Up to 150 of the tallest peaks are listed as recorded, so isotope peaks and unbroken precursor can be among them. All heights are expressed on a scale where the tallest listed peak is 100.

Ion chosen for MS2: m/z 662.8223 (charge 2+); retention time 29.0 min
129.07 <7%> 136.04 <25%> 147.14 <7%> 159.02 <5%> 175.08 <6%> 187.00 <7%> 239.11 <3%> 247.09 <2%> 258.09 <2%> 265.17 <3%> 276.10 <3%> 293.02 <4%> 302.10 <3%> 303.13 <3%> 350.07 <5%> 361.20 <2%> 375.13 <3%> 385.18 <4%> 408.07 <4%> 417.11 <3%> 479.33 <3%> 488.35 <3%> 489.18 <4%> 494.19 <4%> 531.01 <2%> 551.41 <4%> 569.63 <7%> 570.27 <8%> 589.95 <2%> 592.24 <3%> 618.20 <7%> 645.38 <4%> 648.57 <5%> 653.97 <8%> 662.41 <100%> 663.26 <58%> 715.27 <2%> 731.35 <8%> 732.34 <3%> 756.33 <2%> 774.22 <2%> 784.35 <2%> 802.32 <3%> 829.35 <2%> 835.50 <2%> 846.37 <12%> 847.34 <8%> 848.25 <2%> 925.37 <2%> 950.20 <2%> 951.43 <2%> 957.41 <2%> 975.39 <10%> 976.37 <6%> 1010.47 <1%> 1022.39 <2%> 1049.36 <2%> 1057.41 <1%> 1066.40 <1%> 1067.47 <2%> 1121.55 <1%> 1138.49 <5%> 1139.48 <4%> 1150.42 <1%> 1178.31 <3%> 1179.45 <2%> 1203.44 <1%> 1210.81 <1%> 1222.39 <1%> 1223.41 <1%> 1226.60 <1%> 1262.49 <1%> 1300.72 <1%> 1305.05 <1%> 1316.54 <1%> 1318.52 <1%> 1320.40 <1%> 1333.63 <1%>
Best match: GEYEDLSRVEK
Probability correct: 99%
Modified residues: none | Formula: C56H89N15O22 | Monoisotopic mass: 1323.6307 Da | Explained intensity: 38% | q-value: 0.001 | Measured neutral mass: 1323.630 Da | Peptide ends: one end was not made by the enzyme
Ions assigned: {"147.14": "y1", "276.10": "y2", "375.13": "y3", "618.20": "y5", "731.35": "y6", "846.37": "y7", "975.39": "y8", "488.35": "y8++", "1138.49": "y9", "570.27": "y9++", "187.00": "b2", "350.07": "b3", "950.20": "b8", "1049.36": "b9", "1178.31": "b10", "129.07": "y1-H2O", "258.09": "y2-H2O", "829.35": "y7-NH3", "957.41": "y8-H2O", "1121.55": "y9-NH3", "159.02": "a2", "1150.42": "a10", "653.97": "parent-H2O++", "136.04": "Y immonium", "732.34": "y6 isotope", "847.34": "y7 isotope", "976.37": "y8 isotope", "1139.48": "y9 isotope", "1179.45": "b10 isotope"}

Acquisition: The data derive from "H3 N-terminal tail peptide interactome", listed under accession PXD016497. Sample origin: Xenopus laevis. Conditions of this sample: material: egg extract; extract: biotinylated H3.3 N-terminal tail peptide pull-down, streptavidin beads. The enzyme used for digestion was trypsin. Tandem mass spectra were obtained on Orbitrap Fusion by means of HCD fragmentation. Fragment tolerance: 0.5 m/z.